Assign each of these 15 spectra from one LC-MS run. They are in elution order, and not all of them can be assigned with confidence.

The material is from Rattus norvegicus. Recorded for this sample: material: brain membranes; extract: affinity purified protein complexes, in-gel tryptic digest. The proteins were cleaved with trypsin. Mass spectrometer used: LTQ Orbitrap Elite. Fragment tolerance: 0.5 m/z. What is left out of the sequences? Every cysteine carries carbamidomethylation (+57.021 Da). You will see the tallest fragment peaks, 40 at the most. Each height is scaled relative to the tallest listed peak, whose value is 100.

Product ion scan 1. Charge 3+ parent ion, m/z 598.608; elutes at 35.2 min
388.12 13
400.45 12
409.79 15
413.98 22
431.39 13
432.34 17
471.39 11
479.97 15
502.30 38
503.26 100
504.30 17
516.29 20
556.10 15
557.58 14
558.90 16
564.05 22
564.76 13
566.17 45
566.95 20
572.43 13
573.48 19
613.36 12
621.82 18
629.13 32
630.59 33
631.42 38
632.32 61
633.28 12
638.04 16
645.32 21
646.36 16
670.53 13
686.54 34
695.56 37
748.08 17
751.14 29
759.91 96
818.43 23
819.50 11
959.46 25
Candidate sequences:
  QFEEEKANWEAQQ(+0.98)R, possible, 55%
  QFEEEKANWEAQ(+0.98)QR, unlikely, 35%
Same sequence; the site is what is uncertain.
Assignments (best match):
ion	m/z
y4	503.26
y12^2	759.91
y5	632.32
y9^2	566.17
y8^2	502.30
y11^2	695.56
y10^2	630.59
y6	818.43
b5-18	645.32
b4-18	516.29
y4 isotope	504.30
y3	432.34
b8-18^2	479.97
y13^3	556.10
y6^2	409.79
b3-17	388.12
y5 isotope	633.28
y6 isotope	819.50

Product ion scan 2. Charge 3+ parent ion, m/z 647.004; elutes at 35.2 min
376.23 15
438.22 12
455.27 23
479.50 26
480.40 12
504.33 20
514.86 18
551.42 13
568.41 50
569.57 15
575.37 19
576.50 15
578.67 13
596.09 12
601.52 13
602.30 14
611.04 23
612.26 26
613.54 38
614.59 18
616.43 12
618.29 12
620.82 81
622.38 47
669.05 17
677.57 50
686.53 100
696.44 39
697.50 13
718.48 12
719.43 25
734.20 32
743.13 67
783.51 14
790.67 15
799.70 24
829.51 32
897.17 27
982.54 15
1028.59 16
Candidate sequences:
  AAAQLLQSQAQQS(-18.01)GAQQTK, possible, 40%
Assignments:
ion	m/z
y13^2	686.53
y14^2	743.13
b6	568.41
y12^2	622.38
b7	696.44
y12-18^2	613.54
y8	829.51
b18^2	897.17
y9^2	479.50
y15^2	799.70
b5	455.27
b12-18^2	611.04
y4	504.33
y5	575.37
y10^2	514.86
y10	1028.59
y3	376.23
b6 isotope	569.57
b10	982.54
b8	783.51
b7 isotope	697.50
b15^2	718.48

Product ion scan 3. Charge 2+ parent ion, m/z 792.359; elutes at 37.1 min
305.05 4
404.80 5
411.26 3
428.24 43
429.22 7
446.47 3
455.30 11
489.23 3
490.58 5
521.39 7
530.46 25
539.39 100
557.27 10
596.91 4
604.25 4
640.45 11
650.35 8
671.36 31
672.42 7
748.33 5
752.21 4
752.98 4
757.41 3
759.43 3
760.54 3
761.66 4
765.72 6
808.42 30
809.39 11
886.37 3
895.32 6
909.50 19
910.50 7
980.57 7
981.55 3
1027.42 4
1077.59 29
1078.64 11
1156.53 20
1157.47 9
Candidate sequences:
  (+27.99)-FESDPATHNEPGVR, probable, 85%
Molecular formula: C67H98N20O25
Species: Rattus norvegicus
Order not fixed by the main ion series: F1-E2, P11-R14
Assignments:
ion	m/z
y10^2	539.39
y4	428.24
y6	671.36
y7	808.42
y10	1077.59
y10-18^2	530.46
b10	1156.53
y8	909.50
y8^2	455.30
y7 isotope	809.39
y10 isotope	1078.64
y12^2	640.45
y5	557.27
b10 isotope	1157.47
y8 isotope	910.50
y6 isotope	672.42
y4 isotope	429.22
y9	980.57
b8-18	895.32
y7^2	404.80
a7	748.33
b5	604.25
b2	305.05
b9	1027.42
y11^2	596.91
y4-17	411.26
y9 isotope	981.55
b4-18	489.23

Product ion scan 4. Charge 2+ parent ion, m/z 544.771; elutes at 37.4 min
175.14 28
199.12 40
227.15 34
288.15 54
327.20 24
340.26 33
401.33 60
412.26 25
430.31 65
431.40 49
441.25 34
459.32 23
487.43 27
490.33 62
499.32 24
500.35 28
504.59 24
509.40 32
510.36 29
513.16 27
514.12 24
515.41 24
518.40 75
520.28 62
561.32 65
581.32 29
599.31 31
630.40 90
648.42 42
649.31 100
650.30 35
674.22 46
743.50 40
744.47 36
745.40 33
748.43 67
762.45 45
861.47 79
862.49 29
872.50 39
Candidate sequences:
  (+27.99)-GLQNSASDLR, likely, 80%
Assignments:
ion	m/z
y5	561.32
y4	490.33
y2	288.15
y7	762.45
y6	648.42
b2	199.12
b4	441.25
b6	599.31
b6-18	581.32
y1	175.14
b3	327.20

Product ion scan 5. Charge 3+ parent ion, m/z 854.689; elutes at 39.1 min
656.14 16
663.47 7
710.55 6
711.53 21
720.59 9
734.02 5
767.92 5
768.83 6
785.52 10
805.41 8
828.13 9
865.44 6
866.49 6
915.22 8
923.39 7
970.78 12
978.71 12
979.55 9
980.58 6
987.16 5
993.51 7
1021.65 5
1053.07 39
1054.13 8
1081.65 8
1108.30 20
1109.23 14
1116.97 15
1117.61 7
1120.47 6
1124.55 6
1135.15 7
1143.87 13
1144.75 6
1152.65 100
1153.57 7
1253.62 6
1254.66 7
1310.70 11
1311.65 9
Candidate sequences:
  M(+15.99)QAQMQMQMQGGDTDSS(+27.99)TLGHHV, unlikely, 30%
  M(+15.99)QAQMQMQMQGGDTDS(+27.99)STLGHHV, unlikely, 30%
  M(+15.99)QAQMQMQMQGGDTDSST(+27.99)LGHHV, unlikely, 15%
  M(+15.99)QAQMQMQMQGGDT(+27.99)DSSTLGHHV, unlikely, 5%
Same sequence; the site is what is uncertain.
Species: Rattus norvegicus
Assignments (best match):
ion	m/z
y13^2	656.14
y21^2	1143.87
y13	1310.70
y15^2	785.52
y13 isotope	1311.65
y17^2	915.22
y10	1081.65
b8	993.51
y21-18^2	1135.15
y6	663.47
b9	1124.55
y12	1253.62

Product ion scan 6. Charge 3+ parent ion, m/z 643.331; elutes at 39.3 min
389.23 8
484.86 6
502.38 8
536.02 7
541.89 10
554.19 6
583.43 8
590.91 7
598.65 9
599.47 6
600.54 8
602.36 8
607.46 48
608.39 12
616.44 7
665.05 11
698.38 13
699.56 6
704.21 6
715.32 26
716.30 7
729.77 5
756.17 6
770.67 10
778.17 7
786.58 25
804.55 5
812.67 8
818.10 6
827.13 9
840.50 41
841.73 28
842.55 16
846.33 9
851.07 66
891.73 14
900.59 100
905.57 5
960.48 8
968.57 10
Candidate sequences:
  KVENEDMNKD(-18.01)QILLEK, likely, 80%
Assignments:
ion	m/z
y15^2	900.59
y14^2	851.07
y10^2	607.46
y7	840.50
b6	715.32
y13^2	786.58
b15^2 or y15-18^2	891.73
b6-17	698.38
y11^2	665.05
b13^2	770.67
y9^2	541.89
y8	968.57
b7	846.33
b14^2	827.13
y4	502.38
b8	960.48
y3	389.23
b6 isotope	716.30
b6-17 isotope	699.56
y8^2	484.86

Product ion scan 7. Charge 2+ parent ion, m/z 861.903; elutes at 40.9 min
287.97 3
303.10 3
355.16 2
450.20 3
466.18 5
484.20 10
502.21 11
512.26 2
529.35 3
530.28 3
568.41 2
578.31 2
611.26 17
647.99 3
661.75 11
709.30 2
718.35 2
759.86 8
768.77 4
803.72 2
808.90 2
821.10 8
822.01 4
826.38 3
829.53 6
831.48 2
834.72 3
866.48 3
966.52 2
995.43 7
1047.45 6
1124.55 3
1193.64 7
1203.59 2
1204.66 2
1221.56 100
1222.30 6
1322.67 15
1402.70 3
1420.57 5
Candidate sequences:
  ADTLTPEECQQFK(+27.99)K, probable, 90%
Molecular formula: C73H115N19O27S
Order not fixed by the main ion series: C9-Q10, K13-K14
Assignments:
ion	m/z
y9	1221.56
y9^2	611.26
y10	1322.67
b5	502.21
y10^2	661.75
b5-18	484.20
y12-18^2	759.86
y7	995.43
b12	1420.57
y12^2	768.77
y3	450.20
y2	303.10
y13^2	826.38
b12-18	1402.70
y8	1124.55
y6	866.48
b3	287.97
y11-18^2	709.30
y9-18	1203.59
y9-18 isotope	1204.66
y11^2	718.35
y4	578.31

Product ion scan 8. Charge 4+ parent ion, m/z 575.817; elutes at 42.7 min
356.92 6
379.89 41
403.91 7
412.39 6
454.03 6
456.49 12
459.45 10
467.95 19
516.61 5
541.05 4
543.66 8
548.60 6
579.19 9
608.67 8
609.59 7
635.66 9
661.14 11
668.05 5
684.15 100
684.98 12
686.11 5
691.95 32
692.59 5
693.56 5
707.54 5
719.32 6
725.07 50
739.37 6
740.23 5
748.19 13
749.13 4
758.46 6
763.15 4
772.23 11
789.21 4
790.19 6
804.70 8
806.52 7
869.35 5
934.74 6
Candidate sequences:
  KVAAGHELQPLAIVDQRPS(+27.99)SR, possible, 45%
  KVAAGHELQPLAIVDQRPSS(+27.99)R, possible, 45%
Same sequence; the site is what is uncertain.
Species: Rattus norvegicus
Assignments (best match):
ion	m/z
y12^2	684.15
y20^3	725.07
y6^2	379.89
y19^3	691.95
b9^2	467.95
y13^2	748.19
y12^3	456.49
b15^2	772.23
y11^2	635.66
y10^2	579.19
y14^2	804.70
b8	806.52
y6	758.46

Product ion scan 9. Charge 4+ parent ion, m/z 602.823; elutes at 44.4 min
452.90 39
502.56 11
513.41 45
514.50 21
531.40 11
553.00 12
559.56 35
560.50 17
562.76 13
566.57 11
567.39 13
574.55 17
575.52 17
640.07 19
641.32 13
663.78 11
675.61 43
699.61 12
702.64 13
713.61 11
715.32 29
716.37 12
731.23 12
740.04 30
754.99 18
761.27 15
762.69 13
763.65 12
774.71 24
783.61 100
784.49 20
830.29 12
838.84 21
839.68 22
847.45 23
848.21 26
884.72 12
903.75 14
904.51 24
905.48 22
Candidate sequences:
  KAAMEALQSQ(+0.98)ALHATSQQPLRK, possible, 60%
  KAAMEALQSQALHATSQ(+0.98)QPLRK, unlikely, 25%
  KAAMEALQSQALHATSQQ(+0.98)PLRK, unlikely, 5%
Same sequence; the site is what is uncertain.
Species: Rattus norvegicus
Assignments (best match):
ion	m/z
y14^2	783.61
y4	513.41
y12^2	675.61
y13^2	740.04
b7	715.32
y15^2	847.45
y4 isotope	514.50
y11^2	640.07
b7 isotope	716.37
b17^2	884.72

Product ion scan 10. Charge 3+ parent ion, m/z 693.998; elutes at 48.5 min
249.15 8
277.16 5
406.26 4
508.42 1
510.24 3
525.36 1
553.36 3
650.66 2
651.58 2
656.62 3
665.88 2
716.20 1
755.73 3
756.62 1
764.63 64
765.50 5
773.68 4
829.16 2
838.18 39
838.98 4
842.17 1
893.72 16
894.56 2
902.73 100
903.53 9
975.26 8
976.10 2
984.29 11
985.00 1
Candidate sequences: unassigned

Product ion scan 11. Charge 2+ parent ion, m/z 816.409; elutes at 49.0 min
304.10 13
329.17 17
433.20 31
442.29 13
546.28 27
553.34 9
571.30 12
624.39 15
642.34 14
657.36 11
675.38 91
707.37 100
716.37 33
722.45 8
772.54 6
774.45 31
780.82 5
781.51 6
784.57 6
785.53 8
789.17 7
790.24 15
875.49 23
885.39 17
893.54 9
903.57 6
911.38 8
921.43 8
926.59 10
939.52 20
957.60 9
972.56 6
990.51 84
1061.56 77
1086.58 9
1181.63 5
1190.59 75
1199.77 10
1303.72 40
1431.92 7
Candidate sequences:
  TVQIEAS(+27.99)TVEIEER, possible, 60%
  TVQIEAST(+27.99)VEIEER, unlikely, 30%
Same sequence; the site is what is uncertain.
Assignments (best match):
ion	m/z
y12-18^2	707.37
y5	675.38
y8	990.51
y9	1061.56
y10	1190.59
y11	1303.72
y12^2	716.37
y6	774.45
y3	433.20
y4	546.28
y7	875.49
b9-18	939.52
b3	329.17
b6-18	624.39
b6	642.34
y2	304.10
b4	442.29
b5	571.30
y5-18	657.36
b11	1199.77
b10	1086.58
b5-18	553.34
b9	957.60
y12	1431.92
y8-18	972.56
b11-18	1181.63

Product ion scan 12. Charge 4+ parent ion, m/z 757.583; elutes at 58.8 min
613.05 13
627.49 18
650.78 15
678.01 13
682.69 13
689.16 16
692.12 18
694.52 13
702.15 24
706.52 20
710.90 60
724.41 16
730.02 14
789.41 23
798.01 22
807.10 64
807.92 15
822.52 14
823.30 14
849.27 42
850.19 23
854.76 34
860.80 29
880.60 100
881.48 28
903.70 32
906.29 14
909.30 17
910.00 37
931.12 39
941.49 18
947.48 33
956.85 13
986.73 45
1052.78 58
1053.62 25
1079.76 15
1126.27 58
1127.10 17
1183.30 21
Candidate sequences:
  STLM(+15.99)NTLFNT(+27.99)TFETEEASHHEECVR, unlikely, 35%
  STLM(+15.99)NTLFNTT(+27.99)FETEEASHHEECVR, unlikely, 15%
  S(+27.99)TLM(+15.99)NTLFNTTFETEEASHHEECVR, unlikely, 10%
  (+27.99)-STLM(+15.99)NTLFNTTFETEEASHHEECVR, unlikely, 10%
Same sequence; the site is what is uncertain.
Assignments (best match):
ion	m/z
y14^2	880.60
y13^2	807.10
y18^2	1126.27
y17^2	1052.78
y15^2	931.12
y23^3	947.48
y17^3	702.15
y10^2	627.49
y5 or y11^2	692.12
b14^2	823.30
y20^3 or b21^3	822.52

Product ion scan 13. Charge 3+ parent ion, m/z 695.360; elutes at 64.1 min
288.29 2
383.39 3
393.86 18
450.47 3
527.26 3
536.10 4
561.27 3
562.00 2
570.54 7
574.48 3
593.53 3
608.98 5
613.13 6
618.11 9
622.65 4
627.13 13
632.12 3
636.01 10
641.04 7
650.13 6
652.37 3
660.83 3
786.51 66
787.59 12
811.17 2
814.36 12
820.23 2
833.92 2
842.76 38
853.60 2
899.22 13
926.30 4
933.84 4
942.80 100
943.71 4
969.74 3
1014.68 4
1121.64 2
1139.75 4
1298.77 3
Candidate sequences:
  SLSLGGHVGFDS(+27.99)LPDQLVSK, probable, 85%
Molecular formula: C92H146N24O31
Species: Rattus norvegicus
Order not fixed by the main ion series: S1-L2, G6-H7, V8-D11, P14-D15, L17-V18
Assignments:
ion	m/z
y18^2	942.80
y7	786.51
y16^2	842.76
y7^2	393.86
y17^2	899.22
y7 isotope	787.59
y15^2	814.36
b13-18^2	641.04
b13^2	650.13
b18^2	926.30
b11^2	536.10
y9	1014.68
b13	1298.77
b4-18	383.39
y8^2	450.47
y5	574.48
b7	652.37
b19^2	969.74
b12^2	593.53
b16^2	820.23
b3	288.29

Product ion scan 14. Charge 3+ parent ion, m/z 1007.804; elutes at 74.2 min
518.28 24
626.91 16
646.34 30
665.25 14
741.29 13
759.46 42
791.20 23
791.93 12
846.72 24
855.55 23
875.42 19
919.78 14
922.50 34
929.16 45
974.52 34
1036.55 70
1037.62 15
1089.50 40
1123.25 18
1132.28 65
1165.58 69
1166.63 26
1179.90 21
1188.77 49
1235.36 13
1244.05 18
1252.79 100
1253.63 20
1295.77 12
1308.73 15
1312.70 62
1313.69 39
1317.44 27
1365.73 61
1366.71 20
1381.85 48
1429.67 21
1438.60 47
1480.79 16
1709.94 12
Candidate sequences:
  DDS(+27.99)YRPIVDYIDTQFENYLQEELK, possible, 50%
  (+27.99)-DDSYRPIVDYIDTQFENYLQEELK, unlikely, 15%
Same sequence; the site is what is uncertain.
Assignments (best match):
ion	m/z
b20^2	1252.79
y8	1036.55
y9	1165.58
b18^2	1132.28
y10	1312.70
b11	1365.73
b19^2	1188.77
b22^2	1381.85
b23^2	1438.60
b15^2	929.16
y6	759.46
b9	1089.50
y10 isotope	1313.69
y7	922.50
b8	974.52
y5	646.34
b21^2	1317.44
y9 isotope	1166.63
y4	518.28
b14^2	855.55
b13^2	791.20
b11 isotope	1366.71
b7	875.42
b20-17^2 or b20-18^2	1244.05
b18-18^2	1123.25
b12	1480.79
b10^2	626.91
y8 isotope	1037.62
b5	665.25
b12^2 or y6-18	741.29

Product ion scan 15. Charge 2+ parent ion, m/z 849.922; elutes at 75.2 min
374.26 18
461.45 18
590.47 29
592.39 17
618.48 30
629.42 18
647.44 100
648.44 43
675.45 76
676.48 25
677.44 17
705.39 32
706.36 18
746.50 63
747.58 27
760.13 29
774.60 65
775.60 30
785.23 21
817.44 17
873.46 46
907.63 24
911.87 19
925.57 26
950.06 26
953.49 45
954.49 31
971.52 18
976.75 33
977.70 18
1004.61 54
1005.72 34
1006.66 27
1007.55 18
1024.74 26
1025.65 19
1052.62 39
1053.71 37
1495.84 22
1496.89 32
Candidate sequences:
  GFEFTLMVVGES(+27.99)GLGK, likely, 65%
  (+27.99)-GFEFTLMVVGESGLGK, unlikely, 10%
Same sequence; the site is what is uncertain.
Assignments (best match):
ion	m/z
y7	675.45
y8	774.60
y10	1004.61
y9	873.46
y10 isotope	1005.72
y8 isotope	775.60
y6	618.48
b9	1024.74
b8	925.57
y7 isotope	676.48
b8-18	907.63
b14	1495.84
b9 isotope	1025.65
y4	374.26